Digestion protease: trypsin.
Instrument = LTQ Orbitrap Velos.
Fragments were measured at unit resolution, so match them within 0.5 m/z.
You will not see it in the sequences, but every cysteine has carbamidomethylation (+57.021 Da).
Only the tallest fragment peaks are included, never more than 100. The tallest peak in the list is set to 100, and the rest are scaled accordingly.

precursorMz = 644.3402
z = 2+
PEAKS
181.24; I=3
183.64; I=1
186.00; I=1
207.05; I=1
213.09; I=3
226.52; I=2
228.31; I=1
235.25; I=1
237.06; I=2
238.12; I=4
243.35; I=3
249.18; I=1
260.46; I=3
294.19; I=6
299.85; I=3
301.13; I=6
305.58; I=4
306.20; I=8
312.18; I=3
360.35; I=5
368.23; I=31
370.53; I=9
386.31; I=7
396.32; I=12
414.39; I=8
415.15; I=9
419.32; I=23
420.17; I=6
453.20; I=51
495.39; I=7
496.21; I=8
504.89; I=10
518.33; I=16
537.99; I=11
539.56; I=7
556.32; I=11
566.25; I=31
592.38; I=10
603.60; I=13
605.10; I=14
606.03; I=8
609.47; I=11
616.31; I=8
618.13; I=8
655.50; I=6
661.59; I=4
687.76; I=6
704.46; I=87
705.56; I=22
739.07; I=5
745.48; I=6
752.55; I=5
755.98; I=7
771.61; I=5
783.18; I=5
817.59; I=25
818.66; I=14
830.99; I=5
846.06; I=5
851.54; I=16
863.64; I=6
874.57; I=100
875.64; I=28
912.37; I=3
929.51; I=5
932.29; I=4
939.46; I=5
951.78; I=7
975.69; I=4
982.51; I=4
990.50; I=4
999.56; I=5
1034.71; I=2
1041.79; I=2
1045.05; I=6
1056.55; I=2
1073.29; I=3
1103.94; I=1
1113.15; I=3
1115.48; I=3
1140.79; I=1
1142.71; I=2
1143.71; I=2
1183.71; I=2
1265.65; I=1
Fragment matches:
301.13 → b4
306.20 → y2
386.31 → a5
396.32 → b5-H2O
414.39 → b5
419.32 → y3
420.17 → y3 M+1
453.20 → b6-H2O
518.33 → y4
616.31 → y5-NH3
655.50 → b8
704.46 → y6
705.56 → y6 M+1
752.55 → b9-H2O
817.59 → y7
818.66 → y7 M+1
851.54 → b10-H2O
874.57 → y8
875.64 → y8 M+1
982.51 → b11
Peptide matches:
- EGGGIGLADVLMR, near certain
PTMs: none | Elemental formula: C54H94N16O18S | Calculated monoisotopic mass: 1286.6653 Da | Precursor error: +0.4 ppm | Bonds covered: 8 of 12 | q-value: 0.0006 | Measured neutral mass: 1286.666 Da | Residues whose order the peaks leave open: E1-G4, M12-R13